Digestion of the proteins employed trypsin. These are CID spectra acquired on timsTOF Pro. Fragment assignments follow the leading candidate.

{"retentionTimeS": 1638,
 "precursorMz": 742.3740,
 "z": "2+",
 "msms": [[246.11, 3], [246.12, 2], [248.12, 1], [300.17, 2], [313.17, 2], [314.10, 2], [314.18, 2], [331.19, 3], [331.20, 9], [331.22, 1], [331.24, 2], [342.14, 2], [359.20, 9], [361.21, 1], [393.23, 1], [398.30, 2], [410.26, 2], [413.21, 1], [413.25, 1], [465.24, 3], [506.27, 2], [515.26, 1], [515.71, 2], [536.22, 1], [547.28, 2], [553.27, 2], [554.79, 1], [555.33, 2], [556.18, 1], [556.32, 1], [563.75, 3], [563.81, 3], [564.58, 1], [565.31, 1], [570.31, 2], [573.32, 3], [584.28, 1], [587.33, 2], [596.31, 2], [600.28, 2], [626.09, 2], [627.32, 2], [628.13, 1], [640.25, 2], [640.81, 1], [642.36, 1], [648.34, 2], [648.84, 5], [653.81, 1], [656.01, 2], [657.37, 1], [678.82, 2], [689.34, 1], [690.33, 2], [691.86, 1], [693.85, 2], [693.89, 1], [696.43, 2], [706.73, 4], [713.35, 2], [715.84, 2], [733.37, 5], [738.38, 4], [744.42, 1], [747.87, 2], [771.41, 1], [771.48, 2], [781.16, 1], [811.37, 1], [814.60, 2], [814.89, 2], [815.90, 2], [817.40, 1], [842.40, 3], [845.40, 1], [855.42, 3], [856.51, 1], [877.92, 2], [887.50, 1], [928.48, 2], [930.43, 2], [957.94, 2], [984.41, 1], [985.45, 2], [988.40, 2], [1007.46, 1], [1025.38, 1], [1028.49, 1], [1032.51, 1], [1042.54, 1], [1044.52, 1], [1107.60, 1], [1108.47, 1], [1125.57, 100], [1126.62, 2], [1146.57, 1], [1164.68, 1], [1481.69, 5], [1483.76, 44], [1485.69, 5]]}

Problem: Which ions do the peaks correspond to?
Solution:
b3	246.11
a4	331.20
b4	359.20
internal PVSE	413.21
b6	555.33
y4	600.28
b7	642.36
y11++	648.34
y12++	691.86
y5	713.35
precursor-H2O++	733.37
b8	771.41
y6	842.40
y8	1028.49
b10	1044.52
y9	1125.57

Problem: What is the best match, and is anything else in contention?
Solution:
- TSGIPVSEIC(cam)QHR, near certain